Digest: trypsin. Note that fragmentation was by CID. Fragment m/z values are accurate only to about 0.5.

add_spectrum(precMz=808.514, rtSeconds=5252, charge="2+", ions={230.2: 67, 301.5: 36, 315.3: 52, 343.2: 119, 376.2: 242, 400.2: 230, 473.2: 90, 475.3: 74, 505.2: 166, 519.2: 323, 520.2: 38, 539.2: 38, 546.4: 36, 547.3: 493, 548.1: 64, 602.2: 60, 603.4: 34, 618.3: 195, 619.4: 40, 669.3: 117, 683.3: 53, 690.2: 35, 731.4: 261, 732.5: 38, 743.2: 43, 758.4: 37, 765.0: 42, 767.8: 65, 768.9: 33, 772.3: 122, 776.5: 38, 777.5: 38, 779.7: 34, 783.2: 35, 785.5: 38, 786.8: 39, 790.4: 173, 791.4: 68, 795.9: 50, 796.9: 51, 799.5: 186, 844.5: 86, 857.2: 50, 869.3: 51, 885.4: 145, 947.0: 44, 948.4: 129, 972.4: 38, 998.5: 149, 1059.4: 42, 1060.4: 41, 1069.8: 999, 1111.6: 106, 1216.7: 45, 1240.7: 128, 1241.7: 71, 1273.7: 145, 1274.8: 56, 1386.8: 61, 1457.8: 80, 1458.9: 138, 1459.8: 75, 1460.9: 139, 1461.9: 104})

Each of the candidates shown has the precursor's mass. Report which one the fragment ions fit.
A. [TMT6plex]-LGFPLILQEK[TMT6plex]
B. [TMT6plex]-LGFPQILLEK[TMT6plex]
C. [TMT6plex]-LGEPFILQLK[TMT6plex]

B; [TMT6plex]-LGFPQILLEK[TMT6plex].

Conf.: 99%
Interpreted peaks: y1+ +K[TMT6plex] = 376.2, y2+ +E = 505.2, y3+ +L = 618.3, y4+ +L = 731.4, y5+ +I = 844.5, y6+ +Q = 972.4, y7+ +P = 1069.8, y8+ +F = 1216.7, y9+ +G = 1273.7, b1+ +[TMT6plex]-L = 343.2, b2+ +G = 400.2, b3+ +F = 547.3, b5+ +PQ = 772.3, b6+ +I = 885.4, b7+ +L = 998.5, b8+ +L = 1111.6, b9+ +E = 1240.7, a3+ = 519.2, prec-H2O++ = 799.5, b3+ iso1 = 548.1, y3+ iso1 = 619.4, y4+ iso1 = 732.5, b9+ iso1 = 1241.7, y9+ iso1 = 1274.8